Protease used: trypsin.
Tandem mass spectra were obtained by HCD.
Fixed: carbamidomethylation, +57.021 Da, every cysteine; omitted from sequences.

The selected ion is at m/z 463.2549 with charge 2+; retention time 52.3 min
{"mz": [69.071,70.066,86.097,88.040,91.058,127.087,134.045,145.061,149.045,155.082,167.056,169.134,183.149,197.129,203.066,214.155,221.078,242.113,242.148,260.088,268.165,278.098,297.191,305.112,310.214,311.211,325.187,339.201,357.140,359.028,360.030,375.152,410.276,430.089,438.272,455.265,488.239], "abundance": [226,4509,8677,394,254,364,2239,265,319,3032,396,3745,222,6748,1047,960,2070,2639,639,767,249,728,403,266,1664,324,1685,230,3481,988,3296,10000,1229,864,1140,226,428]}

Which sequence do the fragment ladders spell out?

The precursor ion at m/z 463.2549 carries charge 2+, so its neutral mass is 924.495 Da.

y series, C-terminal end first, starting from the mass of water plus a proton (19.018):
y1 134.045: +115.027 = D
y2 221.078: +87.033 = S
y3 278.098: +57.020 = G
y4 375.152: +97.054 = P
y5 488.239: +113.087 = L/I
Difference between MH+ and the last y ion: 437.26 = residues not identified by this step

With a proton (1.007) as the starting point, the b ladder from the N-terminus reads:
b ion 242.148: +241.141 = perhaps L/I + Q (order unknown)
b ion 339.201: +97.053 = P
b ion 438.272: +99.071 = V

The steps fix [241.141]PVLPGSD, where a mass stands for residues that they leave open. I and L are not distinguished.

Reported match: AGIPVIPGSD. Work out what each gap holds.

AGI accounts for the 241.141 gap (calc. 241.143).
Its calculated mass is 924.492 Da, and the precursor gives 924.495.

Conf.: secure, 99%
Peak assignments: 375.152 [y4], 86.097 [imm. L/I], 197.129 [int(PV)], 70.066 [imm. P], 169.134 [int(PV-CO)], 357.140 [y4-H2O], 155.082 [int(PG)], 242.113 [int(PGS)], 134.045 [y1], 221.078 [y2], 310.214 [int(IPV)], 410.276 [a5], 438.272 [b5], 203.066 [y2-H2O], 214.155 [a3], 260.088 [y3-H2O], 278.098 [y3], 242.148 [b3], 488.239 [y5], 88.040 [imm. D], 127.087 [int(PG-CO)], 311.211 [a4], 145.061 [int(GS)], 268.165 [int(GIP)], 339.201 [b4]